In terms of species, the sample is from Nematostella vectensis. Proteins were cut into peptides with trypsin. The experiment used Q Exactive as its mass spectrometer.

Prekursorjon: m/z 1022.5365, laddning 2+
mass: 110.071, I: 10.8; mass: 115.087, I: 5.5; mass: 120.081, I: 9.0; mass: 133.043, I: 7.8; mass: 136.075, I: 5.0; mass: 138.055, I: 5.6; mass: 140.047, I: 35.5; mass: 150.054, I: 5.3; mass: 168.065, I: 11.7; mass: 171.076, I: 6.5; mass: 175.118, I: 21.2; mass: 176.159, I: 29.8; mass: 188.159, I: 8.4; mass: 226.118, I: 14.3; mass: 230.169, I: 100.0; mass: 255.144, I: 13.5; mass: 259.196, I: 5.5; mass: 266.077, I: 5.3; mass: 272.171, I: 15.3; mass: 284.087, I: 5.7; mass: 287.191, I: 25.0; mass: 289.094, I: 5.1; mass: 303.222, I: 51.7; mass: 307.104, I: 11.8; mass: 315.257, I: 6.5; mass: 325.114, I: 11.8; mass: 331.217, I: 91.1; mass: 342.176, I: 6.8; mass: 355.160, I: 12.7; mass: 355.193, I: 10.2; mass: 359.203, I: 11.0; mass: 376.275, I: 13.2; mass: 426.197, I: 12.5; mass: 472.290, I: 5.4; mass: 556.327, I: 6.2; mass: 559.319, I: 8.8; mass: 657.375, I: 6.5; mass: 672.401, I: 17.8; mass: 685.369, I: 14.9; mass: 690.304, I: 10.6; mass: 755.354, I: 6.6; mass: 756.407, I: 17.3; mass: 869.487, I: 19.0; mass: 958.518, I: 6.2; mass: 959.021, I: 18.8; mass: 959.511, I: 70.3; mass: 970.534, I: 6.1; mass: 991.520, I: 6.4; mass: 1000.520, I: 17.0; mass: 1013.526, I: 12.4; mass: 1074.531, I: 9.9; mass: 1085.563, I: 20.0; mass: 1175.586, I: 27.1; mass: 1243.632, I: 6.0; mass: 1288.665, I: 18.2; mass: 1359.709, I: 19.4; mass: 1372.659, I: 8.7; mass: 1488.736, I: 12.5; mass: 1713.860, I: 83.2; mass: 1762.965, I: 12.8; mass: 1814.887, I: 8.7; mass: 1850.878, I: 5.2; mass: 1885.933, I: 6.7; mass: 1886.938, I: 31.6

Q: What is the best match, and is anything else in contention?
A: [TMT6plex]-TPQEAITDGTEISISPR (high, 90%)

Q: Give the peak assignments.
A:
230.169 whole tag
331.217 b(1)
1713.860 y(16)
959.511 y(9)
303.222 a(1)
1175.586 y(11)
175.118 y(1)
1085.563 b(8)
1359.709 y(13)
869.487 b(6)
1288.665 y(12)
672.401 y(6)
756.407 b(5)
272.171 y(2)
685.369 b(4)
226.118 int. PQ
255.144 y(2)-NH3
355.160 int. PQE
1488.736 y(14)
426.197 int. PQEA
1013.526 precursor-H2O++
359.203 y(3)
1074.531 y(10)
559.319 y(5)
1372.659 b(11)
342.176 y(3)-NH3
657.375 a(4)
556.327 b(3)
970.534 b(7)
1243.632 b(10)
472.290 y(4)

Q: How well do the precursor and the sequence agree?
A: m/z calculated: 1022.5416. Resulting error: -5.0 ppm.

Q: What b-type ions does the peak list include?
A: b1, b3, b4, b5, b6, b7, b8, b10 and b11.

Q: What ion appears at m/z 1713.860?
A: It is y(16) at m/z 1713.860: the last 16 residues (PQEAITDGTEISISPR), charge 1+.